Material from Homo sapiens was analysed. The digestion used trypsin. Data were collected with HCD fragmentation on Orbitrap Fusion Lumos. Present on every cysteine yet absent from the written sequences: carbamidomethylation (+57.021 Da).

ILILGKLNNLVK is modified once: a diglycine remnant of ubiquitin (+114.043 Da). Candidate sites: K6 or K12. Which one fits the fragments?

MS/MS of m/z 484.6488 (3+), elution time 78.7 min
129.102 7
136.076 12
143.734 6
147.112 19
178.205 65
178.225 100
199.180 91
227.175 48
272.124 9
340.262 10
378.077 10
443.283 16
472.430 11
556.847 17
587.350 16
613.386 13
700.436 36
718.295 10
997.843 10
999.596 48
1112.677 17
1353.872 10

The position is K6, as in ILILGK[GG]LNNLVK. Modification at K6 explains y1 at 147.112 and y6 at 700.436; modification at K12 does not.

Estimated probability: 0.99
Peak identities:
129.102 y1-H2O
147.112 y1
199.180 a2
227.175 b2
340.262 b3
556.847 y9²⁺
587.350 y5
613.386 y10²⁺
700.436 y6
999.596 y8
1112.677 y9